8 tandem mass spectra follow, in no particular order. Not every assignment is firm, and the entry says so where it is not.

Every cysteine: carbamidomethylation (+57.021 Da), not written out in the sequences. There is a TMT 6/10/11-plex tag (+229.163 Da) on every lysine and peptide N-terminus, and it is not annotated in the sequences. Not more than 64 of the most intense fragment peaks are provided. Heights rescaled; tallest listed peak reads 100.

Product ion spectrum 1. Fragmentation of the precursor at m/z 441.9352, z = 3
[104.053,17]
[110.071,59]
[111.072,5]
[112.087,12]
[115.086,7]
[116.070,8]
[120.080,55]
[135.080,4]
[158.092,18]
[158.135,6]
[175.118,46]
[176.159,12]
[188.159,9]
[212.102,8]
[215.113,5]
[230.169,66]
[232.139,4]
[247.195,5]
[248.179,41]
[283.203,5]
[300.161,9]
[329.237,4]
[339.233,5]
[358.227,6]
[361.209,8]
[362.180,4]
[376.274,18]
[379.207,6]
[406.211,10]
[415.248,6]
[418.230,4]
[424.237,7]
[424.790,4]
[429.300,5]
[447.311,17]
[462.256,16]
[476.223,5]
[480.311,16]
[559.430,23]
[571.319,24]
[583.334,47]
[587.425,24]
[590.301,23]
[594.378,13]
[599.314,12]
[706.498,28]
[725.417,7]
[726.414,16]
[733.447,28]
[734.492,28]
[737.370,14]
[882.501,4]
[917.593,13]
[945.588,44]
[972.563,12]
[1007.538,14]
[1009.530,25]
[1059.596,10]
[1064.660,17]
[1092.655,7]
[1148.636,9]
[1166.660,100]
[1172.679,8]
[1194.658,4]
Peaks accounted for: 175.118 [y1 +R], 232.139 [y2 +G], 379.207 [y3 +F], 590.301 [y5 +PN], 737.370 [y6 +F], 587.425 [b1 +K], 734.492 [b2 +F], 945.588 [b4 +PN], 1092.655 [b5 +F], 158.092 [y1-NH3], 215.113 [y2-NH3], 362.180 [y3-NH3], 476.223 [y4-NH3], 559.430 [a1], 706.498 [a2], 917.593 [a4], 1064.660 [a5], 112.087 [immonium R-NH3], 120.080 [immonium F], 230.169 [intact tag]
Plausible peptides: {"KFPNFGR": "fair"}

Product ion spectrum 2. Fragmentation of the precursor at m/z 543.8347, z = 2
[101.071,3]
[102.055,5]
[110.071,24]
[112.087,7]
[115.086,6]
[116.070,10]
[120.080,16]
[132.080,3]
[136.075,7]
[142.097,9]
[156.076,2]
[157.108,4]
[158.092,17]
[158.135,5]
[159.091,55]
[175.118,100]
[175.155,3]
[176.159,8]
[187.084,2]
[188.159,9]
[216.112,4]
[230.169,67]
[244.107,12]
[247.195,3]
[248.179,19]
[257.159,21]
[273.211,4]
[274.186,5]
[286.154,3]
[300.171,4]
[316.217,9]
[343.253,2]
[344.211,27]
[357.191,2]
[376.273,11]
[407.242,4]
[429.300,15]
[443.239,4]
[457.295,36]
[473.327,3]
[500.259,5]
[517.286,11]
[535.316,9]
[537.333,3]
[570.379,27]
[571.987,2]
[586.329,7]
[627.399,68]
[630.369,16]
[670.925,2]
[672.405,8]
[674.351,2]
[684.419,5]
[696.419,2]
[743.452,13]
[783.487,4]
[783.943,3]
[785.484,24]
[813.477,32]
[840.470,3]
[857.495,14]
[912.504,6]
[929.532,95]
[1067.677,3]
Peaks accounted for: 175.118 [y1 +R], 274.186 [y2 +V], 517.286 [y4 +GW], 630.369 [y5 +I], 743.452 [y6 +L], 344.211 [b1 +N], 457.295 [b2 +L], 570.379 [b3 +I], 627.399 [b4 +G], 813.477 [b5 +W], 157.108 [y1-H2O], 158.092 [y1-NH3], 257.159 [y2-NH3], 443.239 [y3-NH3], 500.259 [y4-NH3], 316.217 [a1], 429.300 [a2], 785.484 [a5], 535.316 [precursor-NH3(2+)], 216.112 [int. GW-CO], 244.107 [int. GW], 286.154 [int. WV], 357.191 [int. IGW], 112.087 [immonium R-NH3], 159.091 [immonium W], 230.169 [intact tag]
Plausible peptides: {"NLIGWVR": "good"}
Modified residues: only the fixed ones
Stretches of unproven order: none

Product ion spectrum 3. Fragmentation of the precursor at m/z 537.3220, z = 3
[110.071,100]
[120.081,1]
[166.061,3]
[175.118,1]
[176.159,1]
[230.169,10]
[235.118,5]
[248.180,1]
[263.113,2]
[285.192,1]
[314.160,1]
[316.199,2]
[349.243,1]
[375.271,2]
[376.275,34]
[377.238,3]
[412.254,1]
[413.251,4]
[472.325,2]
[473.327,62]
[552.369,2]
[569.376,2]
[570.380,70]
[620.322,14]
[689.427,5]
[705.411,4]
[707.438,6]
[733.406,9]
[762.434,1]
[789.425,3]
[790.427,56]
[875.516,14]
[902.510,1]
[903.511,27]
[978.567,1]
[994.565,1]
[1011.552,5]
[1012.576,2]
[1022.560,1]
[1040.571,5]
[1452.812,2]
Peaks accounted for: 376.275 [y1 +K], 473.327 [y2 +P], 570.380 [y3 +P], 707.438 [y4 +H], 377.238 [b1 +F], 620.322 [b3 +EN], 733.406 [b4 +L], 790.427 [b5 +G], 903.511 [b6 +I], 1040.571 [b7 +H], 552.369 [y3-H2O], 689.427 [y4-H2O], 1022.560 [b7-H2O], 349.243 [a1], 705.411 [a4], 762.434 [a5], 875.516 [a6], 1012.576 [a7], 235.118 [int. HP], 110.071 [immonium H], 120.081 [immonium F], 230.169 [intact tag]
Plausible peptides: {"FENLGIHPPK": "firm"}
Modified residues: only the fixed ones
Stretches of unproven order: E2-N3

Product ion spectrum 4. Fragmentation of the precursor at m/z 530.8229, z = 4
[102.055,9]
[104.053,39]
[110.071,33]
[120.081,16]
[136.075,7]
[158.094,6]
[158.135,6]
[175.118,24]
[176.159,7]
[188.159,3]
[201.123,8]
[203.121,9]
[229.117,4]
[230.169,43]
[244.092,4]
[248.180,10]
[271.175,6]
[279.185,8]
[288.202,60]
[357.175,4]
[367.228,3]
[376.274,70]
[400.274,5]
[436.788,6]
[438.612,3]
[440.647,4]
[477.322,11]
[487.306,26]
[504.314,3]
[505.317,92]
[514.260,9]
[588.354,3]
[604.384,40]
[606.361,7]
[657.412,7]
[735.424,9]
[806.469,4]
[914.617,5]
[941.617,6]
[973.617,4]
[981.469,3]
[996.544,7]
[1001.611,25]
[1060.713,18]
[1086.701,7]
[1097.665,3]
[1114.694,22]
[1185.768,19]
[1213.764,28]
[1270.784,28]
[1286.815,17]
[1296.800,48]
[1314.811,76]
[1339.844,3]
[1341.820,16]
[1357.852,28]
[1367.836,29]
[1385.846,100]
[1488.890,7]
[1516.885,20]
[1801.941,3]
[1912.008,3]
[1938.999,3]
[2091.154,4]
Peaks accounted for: 376.274 [y1 +K], 505.317 [y2 +E], 604.384 [y3 +V], 735.424 [y4 +M], 806.469 [y5 +A], 436.788 [b3(2+) +RKE], 1001.611 [b4 +E], 1114.694 [b5 +L], 1213.764 [b6 +V], 1314.811 [b7 +T], 1385.846 [b8 +A], 1516.885 [b9 +M], 487.306 [y2-H2O], 1097.665 [b5-NH3], 1296.800 [b7-H2O], 1367.836 [b8-H2O], 973.617 [a4], 1086.701 [a5], 1185.768 [a6], 1286.815 [a7], 1357.852 [a8], 1488.890 [a9], 201.123 [int. VT], 229.117 [int. VE], 102.055 [immonium E], 104.053 [immonium M], 230.169 [intact tag]
Plausible peptides: {"RKEELVTAMVEK": "firm"}
Modified residues: only the fixed ones
Stretches of unproven order: R1-E3

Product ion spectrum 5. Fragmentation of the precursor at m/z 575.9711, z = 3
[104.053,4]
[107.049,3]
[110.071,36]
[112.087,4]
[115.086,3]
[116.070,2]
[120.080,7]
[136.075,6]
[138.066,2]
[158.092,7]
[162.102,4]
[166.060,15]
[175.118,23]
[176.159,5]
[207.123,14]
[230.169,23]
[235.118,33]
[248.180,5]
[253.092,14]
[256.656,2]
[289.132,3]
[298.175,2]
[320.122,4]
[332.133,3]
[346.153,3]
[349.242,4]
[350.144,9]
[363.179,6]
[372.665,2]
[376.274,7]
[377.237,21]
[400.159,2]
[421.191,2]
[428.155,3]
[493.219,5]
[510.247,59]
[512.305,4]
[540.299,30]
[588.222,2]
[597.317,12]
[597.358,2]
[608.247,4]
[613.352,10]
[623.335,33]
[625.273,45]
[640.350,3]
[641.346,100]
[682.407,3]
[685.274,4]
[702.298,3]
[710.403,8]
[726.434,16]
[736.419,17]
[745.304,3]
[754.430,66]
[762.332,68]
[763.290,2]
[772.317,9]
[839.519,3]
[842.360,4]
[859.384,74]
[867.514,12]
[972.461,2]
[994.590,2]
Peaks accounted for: 175.118 [y1 +R], 363.179 [y3 +GM], 510.247 [y4 +F], 625.273 [y5 +D], 762.332 [y6 +H], 859.384 [y7 +P], 972.461 [y8 +I], 377.237 [b1 +F], 540.299 [b2 +Y], 641.346 [b3 +T], 754.430 [b4 +L], 867.514 [b5 +I], 158.092 [y1-NH3], 289.132 [y2-NH3], 346.153 [y3-NH3], 493.219 [y4-NH3], 608.247 [y5-NH3], 745.304 [y6-NH3], 372.665 [y6-H2O(2+)], 842.360 [y7-NH3], 421.191 [y7-H2O(2+)], 623.335 [b3-H2O], 736.419 [b4-H2O], 349.242 [a1], 512.305 [a2], 613.352 [a3], 726.434 [a4], 839.519 [a5], 207.123 [int. PH-CO], 235.118 [int. PH], 253.092 [int. HD], 320.122 [int. DFG], 350.144 [int. PHD], 400.159 [int. HDF], 685.274 [int. PHDFGM], 104.053 [immonium M], 110.071 [immonium H], 112.087 [immonium R-NH3], 120.080 [immonium F], 136.075 [immonium Y], 230.169 [intact tag]
Plausible peptides: {"FYTLIPHDFGMR": "firm"}
Modified residues: only the fixed ones
Stretches of unproven order: G10-M11

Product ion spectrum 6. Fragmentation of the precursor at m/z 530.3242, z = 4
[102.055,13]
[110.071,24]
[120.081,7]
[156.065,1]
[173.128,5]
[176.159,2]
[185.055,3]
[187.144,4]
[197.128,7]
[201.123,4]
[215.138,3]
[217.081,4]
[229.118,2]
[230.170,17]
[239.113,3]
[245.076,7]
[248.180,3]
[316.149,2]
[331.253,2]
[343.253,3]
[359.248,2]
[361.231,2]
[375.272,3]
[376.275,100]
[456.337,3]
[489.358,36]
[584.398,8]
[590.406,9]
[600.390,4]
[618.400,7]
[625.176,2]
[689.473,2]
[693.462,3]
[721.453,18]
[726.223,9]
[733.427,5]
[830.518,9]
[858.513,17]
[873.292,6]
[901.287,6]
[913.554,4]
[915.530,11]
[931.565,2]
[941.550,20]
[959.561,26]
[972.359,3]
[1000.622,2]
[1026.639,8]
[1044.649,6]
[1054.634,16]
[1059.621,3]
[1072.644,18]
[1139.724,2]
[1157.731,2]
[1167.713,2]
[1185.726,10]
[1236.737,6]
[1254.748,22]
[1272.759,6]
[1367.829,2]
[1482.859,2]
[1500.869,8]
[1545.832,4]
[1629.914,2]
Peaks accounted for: 376.275 [y1 +K], 489.358 [y2 +I], 618.400 [y3 +E], 733.427 [y4 +D], 343.253 [b1 +L], 456.337 [b2 +L], 584.398 [b3 +Q], 721.453 [b4 +H], 361.231 [b4(2+)], 858.513 [b5 +H], 959.561 [b6 +T], 1072.644 [b7 +L], 1185.726 [b8 +L], 1272.759 [b9 +S], 1500.869 [b11 +LD], 1629.914 [b12 +E], 359.248 [y1-NH3], 600.390 [y3-H2O], 915.530 [y6-H2O], 941.550 [b6-H2O], 1054.634 [b7-H2O], 1167.713 [b8-H2O], 1254.748 [b9-H2O], 1367.829 [b10-H2O], 1482.859 [b11-H2O], 693.462 [a4], 830.518 [a5], 931.565 [a6], 1044.649 [a7], 1157.731 [a8], 173.128 [int. LS-CO], 187.144 [int. TL-CO], 197.128 [int. TL-H2O], 201.123 [int. LS], 215.138 [int. TL], 217.081 [int. DE-CO], 229.118 [int. LD], 239.113 [int. HT], 245.076 [int. DE], 316.149 [int. SLD], 102.055 [immonium E], 110.071 [immonium H], 230.170 [intact tag]
Plausible peptides: {"LLQHHTLLSLDEIK": "firm"}
Modified residues: only the fixed ones
Stretches of unproven order: none

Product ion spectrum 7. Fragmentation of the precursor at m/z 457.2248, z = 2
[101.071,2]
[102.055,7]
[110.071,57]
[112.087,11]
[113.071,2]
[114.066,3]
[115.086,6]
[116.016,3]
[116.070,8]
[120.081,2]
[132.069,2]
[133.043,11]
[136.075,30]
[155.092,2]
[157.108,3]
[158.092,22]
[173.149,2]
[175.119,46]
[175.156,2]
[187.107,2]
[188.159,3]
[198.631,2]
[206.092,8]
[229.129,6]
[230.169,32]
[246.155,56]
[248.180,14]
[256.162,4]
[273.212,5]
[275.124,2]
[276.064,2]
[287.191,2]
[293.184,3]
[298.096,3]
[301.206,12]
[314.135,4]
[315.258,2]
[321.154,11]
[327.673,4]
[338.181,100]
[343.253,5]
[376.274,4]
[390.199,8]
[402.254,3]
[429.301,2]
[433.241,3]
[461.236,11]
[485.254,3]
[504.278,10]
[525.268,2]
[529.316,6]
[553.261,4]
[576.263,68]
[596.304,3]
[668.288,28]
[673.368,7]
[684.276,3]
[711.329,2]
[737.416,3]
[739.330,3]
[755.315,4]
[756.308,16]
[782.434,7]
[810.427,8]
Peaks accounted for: nothing assigned
Plausible peptides: none found

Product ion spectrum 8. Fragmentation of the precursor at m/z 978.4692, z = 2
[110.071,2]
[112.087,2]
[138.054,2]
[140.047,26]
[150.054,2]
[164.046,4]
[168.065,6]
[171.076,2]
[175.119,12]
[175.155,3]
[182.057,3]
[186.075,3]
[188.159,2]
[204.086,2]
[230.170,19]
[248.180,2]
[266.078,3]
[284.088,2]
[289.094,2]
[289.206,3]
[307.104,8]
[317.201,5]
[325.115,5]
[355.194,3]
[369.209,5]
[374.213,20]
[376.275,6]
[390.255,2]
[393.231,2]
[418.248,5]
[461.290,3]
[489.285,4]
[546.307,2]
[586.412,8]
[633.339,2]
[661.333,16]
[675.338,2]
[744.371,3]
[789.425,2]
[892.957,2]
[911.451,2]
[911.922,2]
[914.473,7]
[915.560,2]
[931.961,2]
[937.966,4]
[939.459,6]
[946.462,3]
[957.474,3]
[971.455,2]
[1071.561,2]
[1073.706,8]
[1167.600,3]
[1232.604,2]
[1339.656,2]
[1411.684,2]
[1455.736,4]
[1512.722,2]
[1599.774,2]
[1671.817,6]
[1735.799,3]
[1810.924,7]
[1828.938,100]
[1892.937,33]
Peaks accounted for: 175.119 [y1 +R], 374.213 [y3 +AQ], 675.338 [y6 +SVD], 317.201 [b1 +S], 418.248 [b2 +T], 489.285 [b3 +A], 546.307 [b4 +G], 661.333 [b5 +D], 744.371 [b6-CH4SO], 957.474 [b8-CH4SO], 289.206 [a1], 390.255 [a2], 461.290 [a3], 633.339 [a5], 112.087 [immonium R-NH3], 230.170 [intact tag]
Plausible peptides: {"STAGDM(+15.99)VNLM(+15.99)SVDAQR": "fair"}

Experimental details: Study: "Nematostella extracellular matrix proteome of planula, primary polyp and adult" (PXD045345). The biological source of the sample is Nematostella vectensis. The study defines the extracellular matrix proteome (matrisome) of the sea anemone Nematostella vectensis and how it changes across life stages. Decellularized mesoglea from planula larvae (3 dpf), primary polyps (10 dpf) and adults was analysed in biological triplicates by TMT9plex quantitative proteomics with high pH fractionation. The sample was digested using trypsin. Mass spectrometer: Q Exactive.